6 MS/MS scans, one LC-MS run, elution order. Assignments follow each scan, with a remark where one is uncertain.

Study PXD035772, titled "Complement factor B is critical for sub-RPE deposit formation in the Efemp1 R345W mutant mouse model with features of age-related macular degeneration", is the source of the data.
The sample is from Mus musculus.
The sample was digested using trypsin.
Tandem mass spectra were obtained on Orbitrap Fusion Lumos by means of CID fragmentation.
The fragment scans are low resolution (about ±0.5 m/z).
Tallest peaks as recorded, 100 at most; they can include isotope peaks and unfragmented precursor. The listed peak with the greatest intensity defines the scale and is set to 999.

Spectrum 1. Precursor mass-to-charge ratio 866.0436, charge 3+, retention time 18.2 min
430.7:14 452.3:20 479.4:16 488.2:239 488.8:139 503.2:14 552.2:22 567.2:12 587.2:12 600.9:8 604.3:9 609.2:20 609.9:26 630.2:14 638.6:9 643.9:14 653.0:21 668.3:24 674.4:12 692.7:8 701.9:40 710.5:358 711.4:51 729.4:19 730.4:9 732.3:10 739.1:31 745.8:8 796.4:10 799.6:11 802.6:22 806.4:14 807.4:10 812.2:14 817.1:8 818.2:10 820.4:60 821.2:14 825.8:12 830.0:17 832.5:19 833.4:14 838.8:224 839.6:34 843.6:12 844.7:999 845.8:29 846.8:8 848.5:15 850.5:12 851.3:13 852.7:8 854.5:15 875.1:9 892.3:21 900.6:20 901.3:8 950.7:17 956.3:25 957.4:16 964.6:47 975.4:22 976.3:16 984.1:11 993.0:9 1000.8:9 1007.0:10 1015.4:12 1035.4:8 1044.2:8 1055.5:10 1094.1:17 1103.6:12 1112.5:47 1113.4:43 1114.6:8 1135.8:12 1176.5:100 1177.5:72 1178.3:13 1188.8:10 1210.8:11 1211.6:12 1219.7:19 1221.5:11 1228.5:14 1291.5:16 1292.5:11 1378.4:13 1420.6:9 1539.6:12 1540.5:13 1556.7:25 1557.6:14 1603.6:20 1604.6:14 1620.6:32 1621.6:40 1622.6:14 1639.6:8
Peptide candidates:
1. (tmt)-RC(cam)TVNDQNSDGYC(cam)QTGTM(ox)SR picked at isotope +1 (confidence 98%)
Modified residues: a TMT 6/10/11-plex tag on the N-terminus, carbamidomethylation on C2, carbamidomethylation on C13 and oxidation on M18
Elemental formula: C97[13C]4H164N33[15N]O40S3
Calculated monoisotopic mass: 2594.1111 Da
What each peak is: 488.2 = b6++; 552.2 = b7++; 653.0 = b9++; 668.3 = y6; 710.5 = b10++; 739.1 = b11++; 820.4 = b12++; 956.3 = y8; 957.4 = y8 iso1; 964.6 = b14++; 1176.5 = y10; 1177.5 = y10 iso1; 1603.6 = y14-NH3; 1604.6 = y14-NH3 iso1; 1620.6 = y14; 1621.6 = b12-H2O; 1622.6 = b12-H2O iso1

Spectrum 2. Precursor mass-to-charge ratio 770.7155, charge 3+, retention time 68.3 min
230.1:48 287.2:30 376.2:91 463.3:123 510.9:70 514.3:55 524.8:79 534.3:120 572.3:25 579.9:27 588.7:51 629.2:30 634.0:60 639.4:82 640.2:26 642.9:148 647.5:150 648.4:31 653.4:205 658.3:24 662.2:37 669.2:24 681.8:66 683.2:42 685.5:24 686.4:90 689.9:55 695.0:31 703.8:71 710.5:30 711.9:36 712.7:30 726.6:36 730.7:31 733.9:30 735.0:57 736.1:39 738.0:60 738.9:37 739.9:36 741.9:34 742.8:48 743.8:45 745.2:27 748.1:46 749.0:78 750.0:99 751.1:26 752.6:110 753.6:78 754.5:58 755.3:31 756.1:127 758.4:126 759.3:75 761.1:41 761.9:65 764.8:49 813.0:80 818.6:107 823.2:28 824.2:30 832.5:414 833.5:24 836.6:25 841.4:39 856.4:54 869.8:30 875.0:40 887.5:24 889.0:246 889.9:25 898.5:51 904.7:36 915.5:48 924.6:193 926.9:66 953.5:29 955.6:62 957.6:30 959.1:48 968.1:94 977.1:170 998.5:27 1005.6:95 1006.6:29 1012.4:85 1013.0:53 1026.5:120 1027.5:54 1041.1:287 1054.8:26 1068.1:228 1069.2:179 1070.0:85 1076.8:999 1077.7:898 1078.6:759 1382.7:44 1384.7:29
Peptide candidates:
1. (tmt)-GGGGGGGGPGGEQETQELASK(tmt), carrying a sodium ion in place of a proton (+21.982 Da) at an undetermined site (confidence 90%)
What each peak is: 287.2 = b1; 376.2 = y1; 463.3 = y2; 534.3 = y3; 572.3 = b6; 642.9 = y9++; 647.5 = y4; 648.4 = y4 iso1; 653.4 = b14++; 686.4 = b8; 703.8 = b15++; 758.4 = y5-H2O; 759.3 = y5-H2O iso1; 813.0 = y13++; 832.5 = b17++; 887.5 = y6-NH3; 889.0 = b18++; 898.5 = y16++; 924.6 = b19++; 955.6 = y18++; 968.1 = b20++; 1005.6 = y7; 1006.6 = y7 iso1; 1012.4 = y20++; 1026.5 = b12; 1027.5 = b12 iso1

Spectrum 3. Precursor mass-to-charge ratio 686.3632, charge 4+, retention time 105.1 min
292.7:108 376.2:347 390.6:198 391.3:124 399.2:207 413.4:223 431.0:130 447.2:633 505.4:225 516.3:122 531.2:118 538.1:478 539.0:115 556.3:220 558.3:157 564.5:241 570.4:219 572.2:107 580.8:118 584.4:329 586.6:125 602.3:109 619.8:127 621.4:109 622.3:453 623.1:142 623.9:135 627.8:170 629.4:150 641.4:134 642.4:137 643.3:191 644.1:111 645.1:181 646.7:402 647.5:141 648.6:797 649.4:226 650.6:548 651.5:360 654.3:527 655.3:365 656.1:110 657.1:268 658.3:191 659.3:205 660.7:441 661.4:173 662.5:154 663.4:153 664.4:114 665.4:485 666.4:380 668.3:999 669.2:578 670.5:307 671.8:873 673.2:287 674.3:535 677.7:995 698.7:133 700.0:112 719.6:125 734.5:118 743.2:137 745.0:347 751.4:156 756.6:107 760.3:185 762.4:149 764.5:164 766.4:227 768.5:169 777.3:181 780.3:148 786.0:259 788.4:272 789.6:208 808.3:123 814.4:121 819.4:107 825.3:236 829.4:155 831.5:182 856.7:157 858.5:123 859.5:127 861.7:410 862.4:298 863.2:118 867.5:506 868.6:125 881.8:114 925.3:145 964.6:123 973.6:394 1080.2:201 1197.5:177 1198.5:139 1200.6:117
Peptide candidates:
1. (tmt)-NVIIW(kyn)GNHSSTQYPDVNHAK(tmt) (confidence 85%)
Modified residues: a TMT 6/10/11-plex tag on the N-terminus, oxidation to kynurenine on W5 and a TMT 6/10/11-plex tag on K20
Elemental formula: C116[13C]8H190N32[15N]2O36
Calculated monoisotopic mass: 2741.4291 Da
What each peak is: 376.2 = y1; 447.2 = y2; 556.3 = b3; 584.4 = y3; 627.8 = b9++; 671.8 = b10++; 745.0 = y11++; 786.0 = b12++; 788.4 = y12++; 859.5 = b5; 867.5 = b13++; 973.6 = b15++; 1080.2 = b17++

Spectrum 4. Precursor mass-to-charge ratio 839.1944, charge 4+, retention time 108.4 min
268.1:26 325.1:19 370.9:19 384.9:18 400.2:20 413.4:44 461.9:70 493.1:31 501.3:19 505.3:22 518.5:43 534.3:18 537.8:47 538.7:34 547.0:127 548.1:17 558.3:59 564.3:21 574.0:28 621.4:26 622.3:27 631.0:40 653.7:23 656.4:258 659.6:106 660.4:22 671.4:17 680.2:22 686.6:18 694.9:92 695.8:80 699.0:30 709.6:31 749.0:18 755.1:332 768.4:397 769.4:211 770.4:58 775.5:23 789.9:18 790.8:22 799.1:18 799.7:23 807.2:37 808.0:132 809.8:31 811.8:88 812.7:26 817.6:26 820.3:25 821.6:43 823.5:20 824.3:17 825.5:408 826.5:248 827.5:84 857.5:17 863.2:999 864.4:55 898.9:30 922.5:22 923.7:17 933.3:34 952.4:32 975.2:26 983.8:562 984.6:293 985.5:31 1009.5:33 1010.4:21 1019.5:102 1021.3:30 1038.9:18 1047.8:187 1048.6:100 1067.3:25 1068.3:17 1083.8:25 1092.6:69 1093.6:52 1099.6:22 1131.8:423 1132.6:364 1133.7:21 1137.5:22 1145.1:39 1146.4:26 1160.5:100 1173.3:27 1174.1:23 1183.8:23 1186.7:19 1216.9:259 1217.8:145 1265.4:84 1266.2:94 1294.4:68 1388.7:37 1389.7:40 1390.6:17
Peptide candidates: none found

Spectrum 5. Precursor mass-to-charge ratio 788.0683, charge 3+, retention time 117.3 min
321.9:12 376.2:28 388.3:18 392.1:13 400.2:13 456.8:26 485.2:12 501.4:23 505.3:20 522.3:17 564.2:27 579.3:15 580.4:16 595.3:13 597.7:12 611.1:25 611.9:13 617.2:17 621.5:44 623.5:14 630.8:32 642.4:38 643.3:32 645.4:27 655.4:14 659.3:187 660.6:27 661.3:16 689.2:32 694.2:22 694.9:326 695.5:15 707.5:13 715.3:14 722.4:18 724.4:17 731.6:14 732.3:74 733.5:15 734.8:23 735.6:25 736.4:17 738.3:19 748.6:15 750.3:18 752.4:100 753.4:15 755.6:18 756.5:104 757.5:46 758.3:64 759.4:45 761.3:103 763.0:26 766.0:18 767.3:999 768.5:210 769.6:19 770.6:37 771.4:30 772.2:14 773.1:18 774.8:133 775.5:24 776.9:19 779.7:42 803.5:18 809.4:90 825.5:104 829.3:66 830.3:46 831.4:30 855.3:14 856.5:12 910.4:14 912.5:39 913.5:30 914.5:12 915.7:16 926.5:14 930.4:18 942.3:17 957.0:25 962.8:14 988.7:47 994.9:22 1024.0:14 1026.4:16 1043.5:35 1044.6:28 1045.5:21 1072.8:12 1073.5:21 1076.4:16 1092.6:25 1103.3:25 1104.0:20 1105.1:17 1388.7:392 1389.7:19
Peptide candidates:
1. (tmt)-SAPSADAPM(ox)FVMGVNHEK(tmt) (confidence 85%)
2. (tmt)-SAPSADAP(ox)MFVMGVNHEK(tmt) (confidence 15%)
Positional isomers that this scan does not fully resolve.
Modified residues: a TMT 6/10/11-plex tag on the N-terminus, oxidation on M9 and a TMT 6/10/11-plex tag on K18
Elemental formula: C97[13C]8H166N24[15N]2O31S2
Calculated monoisotopic mass: 2361.1863 Da
What each peak is under the best match: 376.2 = y1; 456.8 = y6++; 505.3 = y2; 642.4 = y3; 645.4 = y9++; 659.3 = y16+++; 756.5 = y4; 757.5 = y4 iso1; 758.3 = b6; 767.3 = y11++; 829.3 = b7; 912.5 = y6; 1043.5 = y7; 1044.6 = y7 iso1; 1073.5 = b9

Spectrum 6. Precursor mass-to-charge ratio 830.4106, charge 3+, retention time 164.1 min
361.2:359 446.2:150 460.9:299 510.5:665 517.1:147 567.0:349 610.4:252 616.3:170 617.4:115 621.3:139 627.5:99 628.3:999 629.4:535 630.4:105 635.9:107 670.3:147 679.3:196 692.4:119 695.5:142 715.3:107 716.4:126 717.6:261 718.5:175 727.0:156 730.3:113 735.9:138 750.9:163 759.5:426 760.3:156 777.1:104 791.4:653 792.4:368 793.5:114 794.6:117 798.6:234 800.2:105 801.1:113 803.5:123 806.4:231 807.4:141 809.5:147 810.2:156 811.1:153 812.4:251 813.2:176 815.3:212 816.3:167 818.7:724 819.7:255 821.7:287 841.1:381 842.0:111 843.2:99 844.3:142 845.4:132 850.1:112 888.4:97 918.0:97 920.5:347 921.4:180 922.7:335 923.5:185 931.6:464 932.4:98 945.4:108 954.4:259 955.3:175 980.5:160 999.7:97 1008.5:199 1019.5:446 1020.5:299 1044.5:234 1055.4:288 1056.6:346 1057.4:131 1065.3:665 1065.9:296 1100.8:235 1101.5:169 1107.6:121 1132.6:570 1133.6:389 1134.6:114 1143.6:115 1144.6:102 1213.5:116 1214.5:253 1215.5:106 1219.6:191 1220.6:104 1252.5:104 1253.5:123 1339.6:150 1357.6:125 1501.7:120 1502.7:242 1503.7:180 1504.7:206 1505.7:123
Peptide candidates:
1. (tmt)-DLYANNVLSGGTTM(diox)YPGIADR (confidence 90%)
Modified residues: a TMT 6/10/11-plex tag on the N-terminus and dioxidation on M14
Elemental formula: C104[13C]4H170N27[15N]O37S
Calculated monoisotopic mass: 2488.2107 Da
What each peak is: 361.2 = y3; 510.5 = b7++; 621.3 = b3; 628.3 = y6; 629.4 = y6 iso1; 635.9 = y12++; 679.3 = y13++; 692.4 = b4; 735.9 = y14++; 759.5 = b13-H2O++; 791.4 = y7; 792.4 = y7 iso1; 806.4 = b5; 807.4 = b5 iso1; 841.1 = b14-H2O++; 850.1 = b14++; 920.5 = b6; 921.4 = b6 iso1; 922.7 = b15-H2O++; 931.6 = b15++; 954.4 = y8; 955.3 = y8 iso1; 1008.5 = b17++; 1019.5 = b7; 1020.5 = b7 iso1; 1055.4 = y9; 1065.3 = b18++; 1100.8 = b19++; 1132.6 = b8; 1133.6 = b8 iso1; 1213.5 = y11; 1219.6 = b9; 1220.6 = b9 iso1; 1357.6 = y13